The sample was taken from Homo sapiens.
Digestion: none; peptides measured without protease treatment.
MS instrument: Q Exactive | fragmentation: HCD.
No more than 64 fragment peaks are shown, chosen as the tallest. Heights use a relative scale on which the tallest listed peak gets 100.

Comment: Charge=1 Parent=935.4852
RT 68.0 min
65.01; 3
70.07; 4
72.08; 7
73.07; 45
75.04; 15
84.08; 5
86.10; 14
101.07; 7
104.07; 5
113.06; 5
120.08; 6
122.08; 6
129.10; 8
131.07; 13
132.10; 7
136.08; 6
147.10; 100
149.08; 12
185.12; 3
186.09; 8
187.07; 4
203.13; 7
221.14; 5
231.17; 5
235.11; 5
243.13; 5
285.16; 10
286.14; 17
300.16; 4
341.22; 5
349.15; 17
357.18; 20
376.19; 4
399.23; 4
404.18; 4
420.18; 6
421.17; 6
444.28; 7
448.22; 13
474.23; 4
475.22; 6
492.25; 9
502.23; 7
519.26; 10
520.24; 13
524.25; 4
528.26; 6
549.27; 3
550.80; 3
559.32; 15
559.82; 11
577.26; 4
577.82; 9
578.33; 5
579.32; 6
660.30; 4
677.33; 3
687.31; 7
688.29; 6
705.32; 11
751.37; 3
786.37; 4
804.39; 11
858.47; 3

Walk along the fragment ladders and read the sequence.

In neutral form, the 1+ precursor at m/z 935.4852 has a mass of 934.478 Da.

y ladder as read from the C-terminus, with water plus a proton (19.018) as the base:
y1 132.10: +113.08 = L/I
y2 231.17: +99.07 = V
y? 579.32: +348.15 = unidentified residues
What is left from the last y ion to MH+: 356.17 = unidentified residues

Start at 1.007 (a proton) and follow the b series from the N-terminus:
b? 187.07: +186.06 = a gap that may be W, or A + D, or E + G (this step gives no order)
b? 286.14: +99.07 = V
b? 357.18: +71.04 = A
b? 520.24: +163.06 = Y
b? 577.26: +57.02 = G
b? 705.32: +128.06 = Q
b? 804.39: +99.07 = V
Subtract the last b ion from the whole peptide (MH+, less water): 113.08 = L/I

These singly charged ions give only part of the sequence: <186.06>VAYGQVL. Any L could be I.

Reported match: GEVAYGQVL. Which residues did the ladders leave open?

The gap of 186.06 is GE, calculated 186.064.
Total: 934.476 Da calculated, 934.478 Da from the precursor.

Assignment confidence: almost certain
Identified fragments:
- 132.10: y1 +L
- 231.17: y2 +V
- 579.32: y5 +YGQ
- 187.07: b2 +GE
- 286.14: b3 +V
- 357.18: b4 +A
- 520.24: b5 +Y
- 577.26: b6 +G
- 705.32: b7 +Q
- 804.39: b8 +V
- 341.22: y3-H2O
- 399.23: y4-NH3
- 502.23: b5-H2O
- 687.31: b7-H2O
- 688.29: b7-NH3
- 786.37: b8-H2O
- 492.25: a5
- 549.27: a6
- 677.33: a7
- 285.16: internal-GQV
- 300.16: internal-EVA
- 349.15: internal-YGQ
- 448.22: internal-YGQV
- 72.08: imm V
- 86.10: imm L/I
- 101.07: imm Q
- 136.08: imm Y